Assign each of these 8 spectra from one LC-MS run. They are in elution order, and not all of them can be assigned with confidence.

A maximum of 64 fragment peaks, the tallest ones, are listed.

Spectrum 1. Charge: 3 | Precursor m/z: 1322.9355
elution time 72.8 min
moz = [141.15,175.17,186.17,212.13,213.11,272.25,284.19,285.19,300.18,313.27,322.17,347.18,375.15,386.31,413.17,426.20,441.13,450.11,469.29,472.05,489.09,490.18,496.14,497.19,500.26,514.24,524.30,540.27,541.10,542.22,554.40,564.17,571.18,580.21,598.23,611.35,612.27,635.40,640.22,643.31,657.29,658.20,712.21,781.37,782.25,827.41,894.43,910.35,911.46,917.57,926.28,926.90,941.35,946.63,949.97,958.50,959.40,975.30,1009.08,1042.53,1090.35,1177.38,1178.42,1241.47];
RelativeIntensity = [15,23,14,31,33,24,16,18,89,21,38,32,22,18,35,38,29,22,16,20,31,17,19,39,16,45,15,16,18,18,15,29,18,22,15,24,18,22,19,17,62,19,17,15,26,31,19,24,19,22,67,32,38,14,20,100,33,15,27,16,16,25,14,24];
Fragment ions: 175.17 y1 +R, 322.17 y2 +M[+15.9949], 450.11 y3 +Q, 564.17 y4 +N, 782.25 y6 +M[+15.9949]A, 910.35 y7 +Q, 1241.47 y10 +SDE, 958.50 y17^2, 1009.08 y18^2 +T, 300.18 b2 +LW, 413.17 b3 +L, 514.24 b4 +T, 611.35 b5 +P
Proposed peptide: LWLTPSQQTDGINPDVNATPGGYNSVSDEQM[+15.9949]ANQM[+15.9949]R - fairly confident, 90%
Bonds covered: 13 of 35 | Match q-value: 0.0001 | From protein: Putative virion structural protein 24 (SPN3US_0255, G5DEZ8)

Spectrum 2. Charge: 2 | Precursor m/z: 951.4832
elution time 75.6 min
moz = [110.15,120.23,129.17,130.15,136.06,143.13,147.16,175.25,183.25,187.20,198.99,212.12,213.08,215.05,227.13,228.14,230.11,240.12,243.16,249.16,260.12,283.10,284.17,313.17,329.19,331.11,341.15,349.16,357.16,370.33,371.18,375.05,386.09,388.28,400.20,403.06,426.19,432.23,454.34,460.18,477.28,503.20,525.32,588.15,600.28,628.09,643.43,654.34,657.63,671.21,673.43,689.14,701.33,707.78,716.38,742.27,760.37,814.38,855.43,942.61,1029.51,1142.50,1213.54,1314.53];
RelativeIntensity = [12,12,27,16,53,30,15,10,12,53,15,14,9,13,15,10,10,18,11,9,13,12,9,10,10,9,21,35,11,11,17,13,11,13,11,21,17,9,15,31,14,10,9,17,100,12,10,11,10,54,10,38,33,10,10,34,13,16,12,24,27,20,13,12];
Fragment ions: 147.16 y1 +K, 260.12 y2 +L, 388.28 y3 +Q, 503.20 y4 +D, 600.28 y5 +P, 701.33 y6 +T, 814.38 y7 +L, 1029.51 y9 +SQ, 1142.50 y10 +L, 1213.54 y11 +A, 1314.53 y12 +T, 240.12 b2 +[-17.0265]-QQ, 403.06 b3 +Y, 460.18 b4 +G, 588.15 b5 +Q, 689.14 b6 +T, 760.37 b7 +A, 243.16 y2-NH3, 371.18 y3-NH3, 386.09 b3-NH3, 671.21 b6-H2O, 742.27 b7-H2O, 855.43 b8-H2O, 212.12 a2, 375.05 a3, 432.23 a4, 136.06 Imm-Y
Proposed peptide: [-17.0265]-QQYGQTALSQLTPDQLK - confident, 99%
Bonds covered: 14 of 16 | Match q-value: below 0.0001

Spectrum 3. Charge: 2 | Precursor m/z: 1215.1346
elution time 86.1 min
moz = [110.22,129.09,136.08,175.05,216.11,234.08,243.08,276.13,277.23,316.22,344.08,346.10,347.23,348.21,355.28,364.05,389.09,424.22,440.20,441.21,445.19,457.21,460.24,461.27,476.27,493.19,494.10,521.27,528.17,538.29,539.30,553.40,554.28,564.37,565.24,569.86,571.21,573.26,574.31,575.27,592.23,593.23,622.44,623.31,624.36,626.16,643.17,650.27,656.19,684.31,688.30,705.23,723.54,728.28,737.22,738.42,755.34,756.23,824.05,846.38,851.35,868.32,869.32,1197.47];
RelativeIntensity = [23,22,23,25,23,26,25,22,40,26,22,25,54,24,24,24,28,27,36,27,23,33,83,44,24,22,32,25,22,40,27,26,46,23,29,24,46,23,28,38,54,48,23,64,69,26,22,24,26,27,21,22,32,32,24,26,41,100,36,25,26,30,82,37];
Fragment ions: 276.13 y2 +EK, 389.09 y3 +L, 573.26 y5 +AI, 457.21 b4, 571.21 b5 +N, 684.31 b6 +I, 129.09 y1-H2O, 440.20 b4-NH3, 553.40 b5-H2O, 554.28 b5-NH3
Proposed peptide: LSQQNITMDLPETLGSQAILEK - fairly confident, 90%
Bonds covered: 6 of 21 | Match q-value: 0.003

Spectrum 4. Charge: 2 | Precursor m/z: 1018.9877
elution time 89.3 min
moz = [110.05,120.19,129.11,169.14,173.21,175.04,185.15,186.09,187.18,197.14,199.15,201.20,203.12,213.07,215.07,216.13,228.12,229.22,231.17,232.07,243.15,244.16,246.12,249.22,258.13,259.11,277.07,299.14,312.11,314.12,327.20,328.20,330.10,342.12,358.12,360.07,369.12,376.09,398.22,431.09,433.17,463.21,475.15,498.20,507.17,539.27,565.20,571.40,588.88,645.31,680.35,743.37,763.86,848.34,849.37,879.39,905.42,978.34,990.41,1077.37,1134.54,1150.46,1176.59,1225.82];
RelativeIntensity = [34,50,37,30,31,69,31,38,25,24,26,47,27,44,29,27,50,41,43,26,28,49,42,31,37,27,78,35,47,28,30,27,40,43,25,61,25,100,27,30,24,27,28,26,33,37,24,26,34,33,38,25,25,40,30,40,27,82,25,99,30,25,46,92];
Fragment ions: 175.04 y1 +R, 433.17 y3 +EE, 645.31 y5 +LV, 905.42 y7 +YP, 990.41 y16^2, 244.16 b2 +GW
Proposed peptide: GWLM[+15.9949]DDAVLDYPLVEER - tentative, 60% or something unlisted - tentative, 40%

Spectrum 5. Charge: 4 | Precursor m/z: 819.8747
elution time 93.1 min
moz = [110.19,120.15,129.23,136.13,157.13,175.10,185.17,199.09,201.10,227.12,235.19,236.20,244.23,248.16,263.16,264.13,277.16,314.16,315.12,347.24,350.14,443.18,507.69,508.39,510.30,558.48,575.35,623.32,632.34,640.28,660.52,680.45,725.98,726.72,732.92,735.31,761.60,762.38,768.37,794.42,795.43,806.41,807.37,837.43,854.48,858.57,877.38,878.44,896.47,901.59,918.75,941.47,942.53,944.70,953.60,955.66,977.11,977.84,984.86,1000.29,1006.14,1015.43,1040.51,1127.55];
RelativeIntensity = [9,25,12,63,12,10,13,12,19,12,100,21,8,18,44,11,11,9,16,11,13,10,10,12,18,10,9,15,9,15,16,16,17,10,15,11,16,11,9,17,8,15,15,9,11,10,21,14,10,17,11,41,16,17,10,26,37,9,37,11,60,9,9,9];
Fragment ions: 175.10 y1 +R, 575.35 y5, 735.31 y6 +C[+57.0215], 806.41 y7 +A, 877.38 y8 +A, 660.52 y12^2, 725.98 y13^2 +M, 761.60 y14^2 +A, 953.60 y18^2, 263.16 b2 +YV, 350.14 b3 +S, 157.13 y1-H2O, 235.19 a2, 110.19 Imm-H, 120.15 Imm-F, 136.13 Imm-Y
Proposed peptide: YVSPEEFDEM[+15.9949]KAEALAMGFTHAAC[+57.0215]GPFVR - fairly confident, 90%
Bonds covered: 11 of 28 | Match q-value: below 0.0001

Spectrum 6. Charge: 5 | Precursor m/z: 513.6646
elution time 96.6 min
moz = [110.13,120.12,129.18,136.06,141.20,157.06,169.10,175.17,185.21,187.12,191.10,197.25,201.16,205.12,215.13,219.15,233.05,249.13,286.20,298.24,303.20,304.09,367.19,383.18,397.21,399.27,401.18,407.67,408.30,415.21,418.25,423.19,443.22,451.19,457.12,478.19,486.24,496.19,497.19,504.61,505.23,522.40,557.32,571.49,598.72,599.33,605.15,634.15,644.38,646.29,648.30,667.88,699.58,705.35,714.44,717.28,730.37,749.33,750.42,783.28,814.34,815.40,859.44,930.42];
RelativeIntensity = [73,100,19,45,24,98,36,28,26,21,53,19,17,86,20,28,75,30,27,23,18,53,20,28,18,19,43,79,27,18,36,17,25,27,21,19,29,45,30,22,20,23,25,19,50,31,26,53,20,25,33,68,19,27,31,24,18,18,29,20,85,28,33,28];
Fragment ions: 303.20 y2 +RK, 418.25 y3 +D, 646.29 y5 +ID, 717.28 y6 +A, 814.34 y7 +P, 407.67 y7^2, 714.44 y12^2, 783.28 y13^2 +H, 522.40 y13^3, 571.49 y14^3 +F, 605.15 y15^3 +T, 634.15 y16^3 +S, 667.88 y17^3 +T, 233.05 b2 +TM, 304.09 b3 +A, 451.19 b4 +F, 215.13 b2-H2O, 205.12 a2, 423.19 a4, 286.20 y2-NH3 or b3-H2O, 705.35 y12-H2O^2 or y18^3, 110.13 Imm-H, 120.12 Imm-F, 136.06 Imm-Y, 815.40 y7 isotope
Proposed peptide: TMAFLTSTFHYLLSHPAIDDRK - confident, 99%
Bonds covered: 14 of 21 | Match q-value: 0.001

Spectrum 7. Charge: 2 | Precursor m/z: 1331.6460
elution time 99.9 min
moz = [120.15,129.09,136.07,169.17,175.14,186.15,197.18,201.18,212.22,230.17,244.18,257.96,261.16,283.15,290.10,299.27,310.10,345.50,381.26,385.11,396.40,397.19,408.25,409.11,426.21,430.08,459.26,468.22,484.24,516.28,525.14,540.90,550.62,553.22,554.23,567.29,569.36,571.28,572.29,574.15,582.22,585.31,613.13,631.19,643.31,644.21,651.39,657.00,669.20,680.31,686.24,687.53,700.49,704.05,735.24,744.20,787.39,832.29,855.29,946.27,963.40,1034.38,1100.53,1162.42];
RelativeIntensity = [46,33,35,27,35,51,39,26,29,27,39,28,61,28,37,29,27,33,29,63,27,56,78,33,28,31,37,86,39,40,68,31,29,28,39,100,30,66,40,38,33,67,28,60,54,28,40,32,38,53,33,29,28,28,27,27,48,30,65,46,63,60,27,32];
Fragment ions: 261.16 y2 +NK, 408.25 y3 +F, 571.28 y4 +Y, 963.40 y8, 1034.38 y9 +A, 582.22 b6, 129.09 y1-H2O, 553.22 y4-H2O, 197.18 a2, 554.23 a6 or y4-NH3, 1162.42 y10 or y22^2, 120.15 Imm-F, 136.07 Imm-Y
Proposed peptide: [-17.0265]-QLNGADGSADLAKYIQAGATYYFNK - fairly confident, 90%
Bonds covered: 6 of 24 | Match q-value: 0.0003

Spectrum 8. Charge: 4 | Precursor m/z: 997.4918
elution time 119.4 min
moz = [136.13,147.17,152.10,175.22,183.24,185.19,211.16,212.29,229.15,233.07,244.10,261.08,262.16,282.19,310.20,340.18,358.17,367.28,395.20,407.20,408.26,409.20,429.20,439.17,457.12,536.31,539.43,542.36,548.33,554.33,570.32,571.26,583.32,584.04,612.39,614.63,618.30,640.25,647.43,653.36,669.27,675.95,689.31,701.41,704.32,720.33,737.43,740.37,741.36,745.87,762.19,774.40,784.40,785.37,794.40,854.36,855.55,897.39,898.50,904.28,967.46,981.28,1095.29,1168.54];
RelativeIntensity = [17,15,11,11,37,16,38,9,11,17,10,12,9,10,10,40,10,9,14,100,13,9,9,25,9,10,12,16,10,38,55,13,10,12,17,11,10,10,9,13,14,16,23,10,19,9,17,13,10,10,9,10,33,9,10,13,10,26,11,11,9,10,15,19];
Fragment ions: 147.17 y1 +K, 310.20 y2 +Y, 407.20 y3 +P, 570.32 y4 +Y, 669.27 y5 +V, 784.40 y6 +D, 897.39 y7 +I, 1168.54 y10 +GDV, 185.19 b2 +IA, 282.19 b3 +P, 395.20 b4 +I, 542.36 b5 +F, 689.31 b6 +F, 367.28 a4, 136.13 Imm-Y, 408.26 y3 isotope, 571.26 y4 isotope, 898.50 y7 isotope
Proposed peptide: IAPIFFNTMEDAGALPIEVDVSNLNM[+15.9949]GDVIDVYPYK - fairly confident, 85% or something unlisted - doubtful, 15%
Bonds covered: 13 of 35 | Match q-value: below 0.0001

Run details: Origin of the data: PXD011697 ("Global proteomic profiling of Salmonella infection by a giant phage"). This one is from Salmonella phage SPN3US. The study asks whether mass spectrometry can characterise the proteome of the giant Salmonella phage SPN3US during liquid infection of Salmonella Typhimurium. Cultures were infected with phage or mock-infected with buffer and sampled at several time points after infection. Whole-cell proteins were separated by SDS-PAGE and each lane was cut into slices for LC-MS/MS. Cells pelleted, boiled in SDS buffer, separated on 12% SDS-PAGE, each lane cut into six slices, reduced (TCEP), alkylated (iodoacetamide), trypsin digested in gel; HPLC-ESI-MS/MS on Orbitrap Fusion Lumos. The digest was prepared with trypsin. Instrument = Orbitrap Fusion Lumos. Fragment masses are of low resolution, good to about 0.5 m/z.